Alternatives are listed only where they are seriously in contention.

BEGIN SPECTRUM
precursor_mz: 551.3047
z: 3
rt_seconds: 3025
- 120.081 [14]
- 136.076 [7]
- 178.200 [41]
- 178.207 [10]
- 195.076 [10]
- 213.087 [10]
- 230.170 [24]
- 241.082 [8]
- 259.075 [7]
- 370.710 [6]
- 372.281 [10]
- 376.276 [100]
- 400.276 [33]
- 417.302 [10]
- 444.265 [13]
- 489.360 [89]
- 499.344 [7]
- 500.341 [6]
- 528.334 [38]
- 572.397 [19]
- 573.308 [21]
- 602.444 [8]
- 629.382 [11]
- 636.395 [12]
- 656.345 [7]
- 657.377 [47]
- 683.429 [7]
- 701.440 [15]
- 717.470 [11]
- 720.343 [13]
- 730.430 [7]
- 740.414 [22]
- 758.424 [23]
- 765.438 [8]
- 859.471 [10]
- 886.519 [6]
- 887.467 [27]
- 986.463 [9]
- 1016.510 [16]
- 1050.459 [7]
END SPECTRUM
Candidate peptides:
- (tmt)-GIQETEEM(ox)LK(tmt) [firm]
Modified residues: a TMT 6/10/11-plex tag on the N-terminus, oxidation on M8 and a TMT 6/10/11-plex tag on K10; Molecular formula: C65[13C]8H124N14[15N]2O24S; Calculated mass: 1650.8904 Da; Cleavages seen: 8 of 9; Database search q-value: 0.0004; Stretches of unproven order: G1-I2
Peak identities:
whole tag: 230.170
a2: 372.281
y1: 376.276
b2: 400.276
y2: 489.360
a3: 500.341
b3: 528.334
y3-CH4SO: 572.397
a4: 629.382
y3: 636.395
b4: 657.377
y4-CH4SO: 701.440
a5: 730.430
b5-H2O: 740.414
b5: 758.424
y4: 765.438
a6: 859.471
b6: 887.467
b7: 1016.510

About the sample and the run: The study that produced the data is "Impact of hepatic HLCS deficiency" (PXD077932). Biological source: Mus musculus. Recorded for this sample: run type: fraction series; material: liver; genotype: Hlcs floxed; time: 24 h fasted; tmt mix: eGFP-injected control and iCre-injected Hlcs liver knockout; fraction: 19. The proteins were cleaved with trypsin. Mass spectrometer Orbitrap Fusion Lumos, fragmentation HCD.